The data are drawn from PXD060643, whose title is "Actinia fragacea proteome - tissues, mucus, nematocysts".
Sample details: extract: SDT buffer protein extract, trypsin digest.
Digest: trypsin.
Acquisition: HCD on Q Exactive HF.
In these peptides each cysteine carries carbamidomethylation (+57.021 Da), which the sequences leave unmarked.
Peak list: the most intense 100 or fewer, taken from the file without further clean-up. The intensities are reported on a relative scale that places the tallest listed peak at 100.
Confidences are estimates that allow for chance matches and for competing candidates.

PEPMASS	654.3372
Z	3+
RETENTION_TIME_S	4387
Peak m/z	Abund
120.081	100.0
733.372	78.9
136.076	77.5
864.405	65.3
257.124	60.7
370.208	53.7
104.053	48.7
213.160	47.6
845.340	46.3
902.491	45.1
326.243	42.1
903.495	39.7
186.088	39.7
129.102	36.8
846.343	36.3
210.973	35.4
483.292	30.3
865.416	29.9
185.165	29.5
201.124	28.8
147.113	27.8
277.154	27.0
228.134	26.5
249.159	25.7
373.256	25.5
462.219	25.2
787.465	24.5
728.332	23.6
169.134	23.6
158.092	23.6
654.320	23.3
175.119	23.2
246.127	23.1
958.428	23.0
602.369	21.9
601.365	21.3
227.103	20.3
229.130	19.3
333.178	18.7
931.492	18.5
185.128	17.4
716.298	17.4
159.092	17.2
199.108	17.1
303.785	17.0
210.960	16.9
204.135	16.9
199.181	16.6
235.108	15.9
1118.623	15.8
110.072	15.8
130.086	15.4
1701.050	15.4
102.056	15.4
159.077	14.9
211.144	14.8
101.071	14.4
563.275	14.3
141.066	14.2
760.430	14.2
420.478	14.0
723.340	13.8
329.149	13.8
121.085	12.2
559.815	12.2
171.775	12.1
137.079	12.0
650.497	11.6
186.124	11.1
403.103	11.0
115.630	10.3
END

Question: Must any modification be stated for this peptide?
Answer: No modifications to list.

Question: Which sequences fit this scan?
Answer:
#1 NAAIILGTDDIMGTIEEGK, 99%

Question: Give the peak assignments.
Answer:
102.056 E immonium
104.053 M immonium
129.102 y(1)-H2O
130.086 y(1)-NH3
147.113 y(1)
158.092 a(2)
186.088 b(2)
186.124 y(2)-H2O
204.135 y(2)
229.130 a(3)
257.124 b(3)
333.178 y(3)
370.208 b(4)
462.219 y(4)
483.292 b(5)
733.372 y(7)
864.405 y(8)
865.416 y(8) 13C
Likely co-fragmented peptide: GHYTEGAELVDSVLDVVR (3+, m/z 653.67): y(1) 175.119, y(3) 373.256, y(5) 601.365, b(7) 716.298, y(7) 787.465, b(8) 845.340, y(8) 902.491, b(9) 958.428